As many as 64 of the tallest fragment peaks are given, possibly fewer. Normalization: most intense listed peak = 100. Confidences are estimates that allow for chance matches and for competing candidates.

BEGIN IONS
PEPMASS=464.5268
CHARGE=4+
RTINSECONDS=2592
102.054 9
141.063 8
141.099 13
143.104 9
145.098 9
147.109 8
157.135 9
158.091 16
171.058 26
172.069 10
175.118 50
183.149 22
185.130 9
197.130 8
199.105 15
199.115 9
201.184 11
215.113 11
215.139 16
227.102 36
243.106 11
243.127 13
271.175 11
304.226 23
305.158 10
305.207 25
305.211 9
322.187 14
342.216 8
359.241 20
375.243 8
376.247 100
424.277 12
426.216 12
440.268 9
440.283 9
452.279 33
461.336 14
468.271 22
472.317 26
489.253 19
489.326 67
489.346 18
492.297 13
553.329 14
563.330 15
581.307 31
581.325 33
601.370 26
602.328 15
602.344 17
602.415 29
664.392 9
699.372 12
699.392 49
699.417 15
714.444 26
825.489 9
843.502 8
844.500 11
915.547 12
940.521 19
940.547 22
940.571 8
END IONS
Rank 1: (+304.21)-ALIAGGGAPEIELALR
Assignment confidence: confident, 99%
Modifications: an iTRAQ 8-plex tag on the N-terminus
Chemical formula: C76[13C]7H143N22[15N]O24
Precursor mass error: -5.4 ppm
Intensity explained: 41%
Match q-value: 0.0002
Organism: Mus musculus
Stretches of unproven order: A4-G7, A14-L15
Peak labels:
imm(E) 102.054
y1-NH3 158.091
y1 175.118
internal-AGGG 243.106
y2-NH3 271.175
tag ion 305.211
y3-NH3 342.216
y3 359.241
b1 376.247
a2 461.336
y4 472.317
b2 489.326
y5 601.370
b3 602.415
y6 714.444
y7-H2O 825.489
y7 843.502
b7 844.500
b8 915.547
y8 940.547

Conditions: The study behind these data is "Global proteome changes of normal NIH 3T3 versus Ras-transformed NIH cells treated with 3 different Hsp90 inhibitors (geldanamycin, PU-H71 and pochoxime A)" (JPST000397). The material is from Mus musculus. Sample details: material: cultured fibroblast cells; time: 24 h treatment; medium: DMEM with 10% fetal bovine serum; mixed in run: normal NIH-3T3 and Ras-transformed NIH-3T3 cells treated with vehicle (DMSO), geldanamycin, PU-H71 or pochoxime A. Enzyme: trypsin. The measurements were made on TripleTOF 5600.